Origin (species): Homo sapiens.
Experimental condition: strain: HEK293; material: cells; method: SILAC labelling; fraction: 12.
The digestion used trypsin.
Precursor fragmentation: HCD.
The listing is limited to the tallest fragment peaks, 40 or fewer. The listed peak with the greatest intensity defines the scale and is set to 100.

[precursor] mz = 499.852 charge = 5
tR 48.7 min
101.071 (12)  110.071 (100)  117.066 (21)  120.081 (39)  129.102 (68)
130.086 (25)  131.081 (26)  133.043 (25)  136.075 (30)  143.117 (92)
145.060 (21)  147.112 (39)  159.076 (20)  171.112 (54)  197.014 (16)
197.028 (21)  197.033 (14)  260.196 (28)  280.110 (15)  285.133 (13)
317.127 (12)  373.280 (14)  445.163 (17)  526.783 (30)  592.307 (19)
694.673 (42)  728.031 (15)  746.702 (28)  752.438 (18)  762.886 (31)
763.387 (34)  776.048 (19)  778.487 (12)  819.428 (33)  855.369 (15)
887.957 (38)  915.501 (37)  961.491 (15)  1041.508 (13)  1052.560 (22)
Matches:
#1 VASGVC(+57.02)FHLFTSHHYNHQLLK | 0.99
PTMs: carbamidomethylation on C6
Chemical formula: C114H167N33O29S
Bond coverage: 13 of 20
Protein match: Putative ATP-dependent RNA helicase DHX57 (DHX57, Q6P158)
Protein positions: 968-988
Protein's organism: Homo sapiens
Annotation:
  147.112 y(1) +K
  260.196 y(2) +L
  373.280 y(3) +L
  752.438 y(6) +NHQ
  915.501 y(7) +Y
  1052.560 y(8) +H
  526.783 y(8)^2+
  762.886 y(12)^2+
  819.428 y(13)^2+ +L
  887.957 y(14)^2+ +H
  592.307 y(14)^3+
  961.491 y(15)^2+ +F
  1041.508 y(16)^2+ +C(+57.02)
  694.673 y(16)^3+
  746.702 y(18)^3+ +GV
  171.112 b(2) +VA
  129.102 y(1)-H2O
  130.086 y(1)-NH3
  143.117 a(2)
  117.066 int SG-CO
  131.081 int AS-CO
  145.060 int SG
  159.076 int AS
  285.133 int FH
  317.127 int GVC(+57.02)
  445.163 int C(+57.02)FH
  101.071 immonium Q
  110.071 immonium H
  120.081 immonium F
  133.043 immonium C(cam)
  136.075 immonium Y
  763.387 y(12)^2+ isotope